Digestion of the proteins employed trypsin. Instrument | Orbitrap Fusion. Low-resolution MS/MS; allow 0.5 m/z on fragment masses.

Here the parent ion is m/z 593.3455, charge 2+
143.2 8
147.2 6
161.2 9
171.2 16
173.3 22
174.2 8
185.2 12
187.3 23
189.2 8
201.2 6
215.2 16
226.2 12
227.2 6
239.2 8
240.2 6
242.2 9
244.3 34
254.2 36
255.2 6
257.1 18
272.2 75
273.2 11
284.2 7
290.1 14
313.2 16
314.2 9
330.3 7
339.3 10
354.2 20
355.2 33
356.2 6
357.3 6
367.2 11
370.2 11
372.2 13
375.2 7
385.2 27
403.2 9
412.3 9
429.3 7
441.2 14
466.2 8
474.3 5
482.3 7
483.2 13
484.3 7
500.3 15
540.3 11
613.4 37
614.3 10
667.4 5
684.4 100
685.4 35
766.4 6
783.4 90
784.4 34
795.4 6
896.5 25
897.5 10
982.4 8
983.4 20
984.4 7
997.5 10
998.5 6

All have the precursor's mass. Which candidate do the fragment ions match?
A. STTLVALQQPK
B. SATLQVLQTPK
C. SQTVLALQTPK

A, STTLVALQQPK. b and y ions with a match: 12 for A, 3 for B and 2 for C.

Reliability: very strong, 99%
Assigned peaks:
m/z 147.2: y1
m/z 244.3: y2
m/z 372.2: y3
m/z 500.3: y4
m/z 613.4: y5
m/z 684.4: y6
m/z 783.4: y7
m/z 896.5: y8
m/z 997.5: y9
m/z 189.2: b2
m/z 290.1: b3
m/z 403.2: b4
m/z 226.2: y2-H2O
m/z 354.2: y3-H2O
m/z 355.2: y3-NH3
m/z 482.3: y4-H2O
m/z 483.2: y4-NH3
m/z 667.4: y6-NH3
m/z 766.4: y7-NH3
m/z 171.2: b2-H2O
m/z 272.2: b3-H2O
m/z 385.2: b4-H2O
m/z 161.2: a2
m/z 375.2: a4
m/z 474.3: a5
m/z 356.2: y3-NH3 isotope
m/z 614.3: y5 isotope
m/z 685.4: y6 isotope
m/z 784.4: y7 isotope
m/z 897.5: y8 isotope
m/z 998.5: y9 isotope